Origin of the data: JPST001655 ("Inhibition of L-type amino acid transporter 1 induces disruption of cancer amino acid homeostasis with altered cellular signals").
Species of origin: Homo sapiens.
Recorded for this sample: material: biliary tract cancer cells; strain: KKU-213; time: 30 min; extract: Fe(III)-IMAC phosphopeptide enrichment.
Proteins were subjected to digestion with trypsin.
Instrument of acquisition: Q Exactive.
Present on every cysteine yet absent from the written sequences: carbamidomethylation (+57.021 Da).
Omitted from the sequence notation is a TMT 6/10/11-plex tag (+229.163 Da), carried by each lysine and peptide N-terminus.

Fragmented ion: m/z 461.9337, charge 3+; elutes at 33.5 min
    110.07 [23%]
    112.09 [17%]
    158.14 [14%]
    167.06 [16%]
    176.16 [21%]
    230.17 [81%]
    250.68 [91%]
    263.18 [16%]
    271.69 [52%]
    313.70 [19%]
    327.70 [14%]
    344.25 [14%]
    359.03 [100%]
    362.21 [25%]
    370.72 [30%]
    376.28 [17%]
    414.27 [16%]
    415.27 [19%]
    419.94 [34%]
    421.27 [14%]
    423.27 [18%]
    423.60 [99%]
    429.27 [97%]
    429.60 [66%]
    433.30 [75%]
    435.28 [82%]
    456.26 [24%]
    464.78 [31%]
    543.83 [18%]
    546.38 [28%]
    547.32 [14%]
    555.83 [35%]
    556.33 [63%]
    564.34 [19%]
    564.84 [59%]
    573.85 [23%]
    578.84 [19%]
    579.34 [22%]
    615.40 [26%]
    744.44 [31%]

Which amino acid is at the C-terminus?
It is lysine (K).

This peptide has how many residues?
Residue count: 7.

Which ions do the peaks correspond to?
- 112.09: R-NH3 immonium
- 230.17: cleaved tag
- 263.18: b2-NH3++
- 271.69: b2++
- 327.70: b3-NH3++
- 370.72: b4-H3PO4++
- 376.28: y1
- 429.27: prec-H3PO4+++
- 433.30: y2
- 456.26: prec-NH3+++
- 546.38: y3
- 615.40: y4-H3PO4
- 744.44: y5-H3PO4

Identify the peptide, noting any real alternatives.
RRES[Phospho]LGK
Certainty: 0.99
Other possibilities: -

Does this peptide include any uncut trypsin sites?
Cleavage did not occur after R1 and R2; the total is 2.

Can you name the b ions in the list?
b2.

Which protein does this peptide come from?
GTP-binding protein RAD (RRAD, P55042), residues 270 to 276.